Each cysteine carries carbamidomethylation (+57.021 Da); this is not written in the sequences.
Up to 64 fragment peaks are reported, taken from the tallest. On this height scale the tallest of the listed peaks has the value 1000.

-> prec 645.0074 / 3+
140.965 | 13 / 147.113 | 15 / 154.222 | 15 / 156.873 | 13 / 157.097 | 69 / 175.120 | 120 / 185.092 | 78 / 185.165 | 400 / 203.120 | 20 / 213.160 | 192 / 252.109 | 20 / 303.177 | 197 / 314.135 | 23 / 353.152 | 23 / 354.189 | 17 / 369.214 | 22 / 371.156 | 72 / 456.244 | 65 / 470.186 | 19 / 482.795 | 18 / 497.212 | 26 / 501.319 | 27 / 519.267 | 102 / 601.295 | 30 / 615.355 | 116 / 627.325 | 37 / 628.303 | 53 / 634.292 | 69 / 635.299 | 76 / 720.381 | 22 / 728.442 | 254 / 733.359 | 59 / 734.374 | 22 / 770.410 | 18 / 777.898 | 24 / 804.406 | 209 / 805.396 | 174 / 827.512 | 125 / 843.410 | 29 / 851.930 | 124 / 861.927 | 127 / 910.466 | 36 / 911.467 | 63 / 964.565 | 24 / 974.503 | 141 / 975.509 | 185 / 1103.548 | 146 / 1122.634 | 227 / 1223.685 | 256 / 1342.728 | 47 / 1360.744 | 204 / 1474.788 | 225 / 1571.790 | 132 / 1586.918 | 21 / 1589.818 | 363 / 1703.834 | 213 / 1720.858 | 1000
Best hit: LVMN[Deamidated]NHTGTHVLNNVLR
Probability: 0.55
Alternative assignments: LVMNN[Deamidated]HTGTHVLNNVLR - 0.40
The peaks do not settle the modification site.
Precursor neutral mass: 1932.000 Da
Fragment matches, taking the likeliest candidate: 175.120 [y1] | 185.165 [a2] | 213.160 [b2] | 252.109 [NH internal] | 501.319 [y4] | 615.355 [y5] | 728.442 [y6] | 827.512 [y7] | 851.930 [y15-H2O^2] | 910.466 [y16^2] | 964.565 [y8] | 1122.634 [y10] | 1223.685 [y11] | 1342.728 [y12-H2O] | 1360.744 [y12] | 1474.788 [y13] | 1571.790 [y14-H2O] | 1589.818 [y14] | 1703.834 [y15-NH3] | 1720.858 [y15]

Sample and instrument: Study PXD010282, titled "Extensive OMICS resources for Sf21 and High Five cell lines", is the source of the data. The study's record names Spodoptera frugiperda and Trichoplusia ni. The protease here was trypsin. Multiply charged fragments may be listed at their singly charged m/z, since the data were charge-deconvoluted.